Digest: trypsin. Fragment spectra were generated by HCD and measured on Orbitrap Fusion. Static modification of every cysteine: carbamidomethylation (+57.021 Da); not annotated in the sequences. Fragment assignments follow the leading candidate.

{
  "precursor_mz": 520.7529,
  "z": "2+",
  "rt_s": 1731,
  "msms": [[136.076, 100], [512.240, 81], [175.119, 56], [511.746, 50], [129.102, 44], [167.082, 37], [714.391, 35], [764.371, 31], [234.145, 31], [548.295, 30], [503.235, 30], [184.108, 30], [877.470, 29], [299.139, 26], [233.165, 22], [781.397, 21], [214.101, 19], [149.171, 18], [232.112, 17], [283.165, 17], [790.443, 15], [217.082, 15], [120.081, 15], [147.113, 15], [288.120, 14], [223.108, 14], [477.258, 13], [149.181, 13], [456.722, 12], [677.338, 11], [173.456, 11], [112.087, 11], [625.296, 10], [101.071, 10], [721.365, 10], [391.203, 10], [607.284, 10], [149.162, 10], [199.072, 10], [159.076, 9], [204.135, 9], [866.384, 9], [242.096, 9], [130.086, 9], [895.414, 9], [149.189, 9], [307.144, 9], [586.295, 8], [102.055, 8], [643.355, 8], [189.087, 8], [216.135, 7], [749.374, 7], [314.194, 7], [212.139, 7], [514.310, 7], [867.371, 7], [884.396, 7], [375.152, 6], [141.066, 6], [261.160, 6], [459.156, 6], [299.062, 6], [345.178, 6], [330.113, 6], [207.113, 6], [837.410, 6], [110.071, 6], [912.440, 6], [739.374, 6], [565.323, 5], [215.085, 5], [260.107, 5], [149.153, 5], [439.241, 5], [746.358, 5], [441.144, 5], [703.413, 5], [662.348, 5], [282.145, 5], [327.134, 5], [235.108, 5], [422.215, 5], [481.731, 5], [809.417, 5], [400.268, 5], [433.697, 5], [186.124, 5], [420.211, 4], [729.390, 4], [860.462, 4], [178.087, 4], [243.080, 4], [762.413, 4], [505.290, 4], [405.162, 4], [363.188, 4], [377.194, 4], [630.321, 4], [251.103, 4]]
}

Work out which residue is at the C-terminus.
Arginine (R).

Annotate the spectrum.
175.119	y1 +R
565.323	y4 +AYR
283.165	y4(2+)
781.397	y6 +SE
391.203	y6(2+)
912.440	y7 +M
456.722	y7(2+)
260.107	b2 +QM
866.384	b7
433.697	b7(2+)
314.194	y2-NH3
477.258	y3-NH3
548.295	y4-NH3
677.338	y5-NH3
764.371	y6-NH3
895.414	y7-NH3
242.096	b2-H2O
243.080	b2-NH3
330.113	b3-NH3
459.156	b4-NH3
101.071	a1
232.112	a2
511.746	p-H2O(2+)
512.240	p-NH3(2+)
189.087	internal-SE-CO
199.072	internal-SE-H2O
207.113	internal-AY-CO
217.082	internal-SE
235.108	internal-AY
288.120	internal-SEA
102.055	immonium E
112.087	immonium R-NH3
136.076	immonium Y

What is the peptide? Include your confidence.
QMSEAYRR
Est. probability: 85%